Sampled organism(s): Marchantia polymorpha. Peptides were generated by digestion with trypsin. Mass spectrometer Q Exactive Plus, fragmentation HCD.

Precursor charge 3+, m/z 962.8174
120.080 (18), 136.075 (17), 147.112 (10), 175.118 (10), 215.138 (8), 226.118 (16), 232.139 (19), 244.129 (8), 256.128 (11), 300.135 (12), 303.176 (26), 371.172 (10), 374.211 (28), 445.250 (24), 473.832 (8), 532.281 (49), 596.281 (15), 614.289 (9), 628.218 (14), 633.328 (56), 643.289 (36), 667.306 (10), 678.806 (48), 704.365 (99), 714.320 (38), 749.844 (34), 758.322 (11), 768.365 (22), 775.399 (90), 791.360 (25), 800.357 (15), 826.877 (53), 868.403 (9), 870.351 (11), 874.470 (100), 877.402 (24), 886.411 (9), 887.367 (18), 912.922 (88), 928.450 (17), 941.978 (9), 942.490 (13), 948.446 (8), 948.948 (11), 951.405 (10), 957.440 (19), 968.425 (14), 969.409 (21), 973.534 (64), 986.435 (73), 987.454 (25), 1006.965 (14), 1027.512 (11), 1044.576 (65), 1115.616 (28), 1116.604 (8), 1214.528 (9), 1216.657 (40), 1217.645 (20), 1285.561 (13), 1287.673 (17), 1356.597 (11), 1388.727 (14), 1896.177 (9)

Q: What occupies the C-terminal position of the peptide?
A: Arginine (R)

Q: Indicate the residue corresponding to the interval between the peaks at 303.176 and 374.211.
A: The separation is 71.035, consistent with alanine (A) at residue mass 71.037.

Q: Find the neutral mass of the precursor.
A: 2885.430 Da, obtained as 3 × (m/z − 1.00728).

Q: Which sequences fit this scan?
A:
  VDGSDGNLEVPMAAAATATAAVVAATSAAAGR (confidence 99%)

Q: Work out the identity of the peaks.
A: 175.118 = y1; 232.139 = y2; 244.129 = a3; 300.135 = internal PMA; 303.176 = y3; 371.172 = internal PMAA; 374.211 = y4; 445.250 = y5; 532.281 = y6; 628.218 = b7-NH3; 633.328 = y7; 704.365 = y8; 758.322 = b8; 775.399 = y9; 870.351 = b9-NH3; 874.470 = y10; 887.367 = b9; 941.978 = y22-H2O^2; 942.490 = y22-NH3^2; 968.425 = b10-H2O; 969.409 = b10-NH3; 973.534 = y11; 986.435 = b10; 1044.576 = y12; 1115.616 = y13; 1214.528 = b12; 1216.657 = y14; 1285.561 = b13; 1356.597 = b14; 1388.727 = y16

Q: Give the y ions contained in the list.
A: y1, y2, y3, y4, y5, y6, y7, y8, y9, y10, y11, y12, y13, y14 and y16.

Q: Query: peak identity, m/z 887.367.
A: You are looking at b9 at m/z 887.367, which corresponds to the first 9 residues (VDGSDGNLE), charge 1+.

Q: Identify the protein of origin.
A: EDR1/CTR1/ARMC3-like peptidase-like domain-containing protein (AXG93_1865s1260, A0A176WG91), residues 713 to 744.

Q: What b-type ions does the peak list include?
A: b8, b9, b10, b12, b13 and b14.